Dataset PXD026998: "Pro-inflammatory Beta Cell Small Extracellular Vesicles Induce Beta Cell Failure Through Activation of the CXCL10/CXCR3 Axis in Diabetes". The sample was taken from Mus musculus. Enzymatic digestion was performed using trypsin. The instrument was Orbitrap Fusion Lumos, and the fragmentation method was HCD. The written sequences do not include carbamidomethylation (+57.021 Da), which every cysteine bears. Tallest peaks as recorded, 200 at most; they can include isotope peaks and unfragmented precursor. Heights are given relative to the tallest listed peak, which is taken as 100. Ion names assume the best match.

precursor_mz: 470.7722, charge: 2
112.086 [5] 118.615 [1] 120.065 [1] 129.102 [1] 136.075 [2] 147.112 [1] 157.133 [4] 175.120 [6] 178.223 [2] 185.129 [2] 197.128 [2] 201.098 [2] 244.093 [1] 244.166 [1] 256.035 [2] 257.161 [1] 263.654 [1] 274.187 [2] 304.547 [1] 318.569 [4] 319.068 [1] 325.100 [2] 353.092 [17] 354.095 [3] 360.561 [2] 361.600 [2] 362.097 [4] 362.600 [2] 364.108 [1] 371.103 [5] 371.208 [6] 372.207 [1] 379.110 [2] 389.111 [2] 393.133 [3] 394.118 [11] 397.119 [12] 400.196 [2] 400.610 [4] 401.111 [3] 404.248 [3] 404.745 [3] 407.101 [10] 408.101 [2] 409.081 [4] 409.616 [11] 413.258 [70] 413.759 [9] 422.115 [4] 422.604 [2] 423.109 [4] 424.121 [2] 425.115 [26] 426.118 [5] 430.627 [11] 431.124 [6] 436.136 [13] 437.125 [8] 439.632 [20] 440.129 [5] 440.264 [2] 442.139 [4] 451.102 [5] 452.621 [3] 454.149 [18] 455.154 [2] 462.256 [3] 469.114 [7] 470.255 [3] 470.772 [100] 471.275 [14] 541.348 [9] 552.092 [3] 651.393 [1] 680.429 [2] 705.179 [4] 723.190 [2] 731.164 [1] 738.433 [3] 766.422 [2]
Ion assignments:
| m/z | ion |
|---|---|
| 175.120 | y1 +R |
| 274.187 | y2 +V |
| 541.348 | y5 +PGL |
| 413.258 | y7++ +QR |
| 244.093 | b2 +DQ |
| 400.196 | b3 +R |
| 766.422 | b7 |
| 257.161 | y2-NH3 |
| 680.429 | y6-NH3 |
| 738.433 | a7 |
| 462.256 | prec-NH3++ |
| 470.772 | prec++ |
| 112.086 | imm R-NH3 |
| 413.759 | y7++ iso1 |
| 471.275 | prec++ iso1 |
Best candidate: DQRPGLVR
Probability: 90%
Could also be: none
Formula: C39H69N15O12; Monoisotopic mass: 939.5250 Da; Mass error: +5.1 ppm; Share of listed intensity explained: 43%; Cleavages seen: 5 of 7; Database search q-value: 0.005; Taxon: Mus musculus; Observed mass: 939.530 Da; Order taken from the database: P4-L6